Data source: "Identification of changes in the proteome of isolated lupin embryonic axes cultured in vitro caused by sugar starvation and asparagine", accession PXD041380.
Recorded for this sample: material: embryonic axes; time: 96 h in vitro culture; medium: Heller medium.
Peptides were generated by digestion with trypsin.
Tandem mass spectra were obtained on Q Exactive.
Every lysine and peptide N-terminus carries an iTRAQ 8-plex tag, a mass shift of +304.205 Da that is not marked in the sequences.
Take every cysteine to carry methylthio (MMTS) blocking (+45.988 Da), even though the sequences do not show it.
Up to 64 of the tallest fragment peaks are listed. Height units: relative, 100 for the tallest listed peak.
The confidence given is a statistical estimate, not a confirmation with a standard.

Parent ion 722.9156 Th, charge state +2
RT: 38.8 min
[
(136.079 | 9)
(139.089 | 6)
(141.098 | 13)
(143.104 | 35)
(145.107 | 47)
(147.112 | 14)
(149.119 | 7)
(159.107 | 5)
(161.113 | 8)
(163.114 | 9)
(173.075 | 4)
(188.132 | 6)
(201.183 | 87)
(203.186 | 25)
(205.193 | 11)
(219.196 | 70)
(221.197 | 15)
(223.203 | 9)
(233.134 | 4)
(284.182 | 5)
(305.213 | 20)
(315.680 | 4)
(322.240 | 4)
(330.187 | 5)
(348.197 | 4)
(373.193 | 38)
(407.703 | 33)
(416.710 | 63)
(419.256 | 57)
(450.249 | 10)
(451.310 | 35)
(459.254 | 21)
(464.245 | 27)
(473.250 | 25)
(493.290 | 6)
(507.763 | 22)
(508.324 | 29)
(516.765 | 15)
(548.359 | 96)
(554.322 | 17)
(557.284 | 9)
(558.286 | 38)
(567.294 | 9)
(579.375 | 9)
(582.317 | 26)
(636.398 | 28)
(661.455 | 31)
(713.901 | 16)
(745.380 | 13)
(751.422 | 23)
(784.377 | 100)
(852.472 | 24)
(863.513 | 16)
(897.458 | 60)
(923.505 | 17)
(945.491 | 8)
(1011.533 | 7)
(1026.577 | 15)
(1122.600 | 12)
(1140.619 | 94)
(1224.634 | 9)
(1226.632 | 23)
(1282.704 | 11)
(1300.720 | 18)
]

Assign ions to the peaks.
305.21: tag ion; 419.26: b(1); 554.32: a(2); 582.32: b(2); 661.46: y(3); 784.38: b(4); 863.51: y(5); 897.46: b(5); 1026.58: y(6)

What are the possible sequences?
NYSDLPK
Confidence in the match: 95%

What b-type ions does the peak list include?
b1, b2, b4 and b5.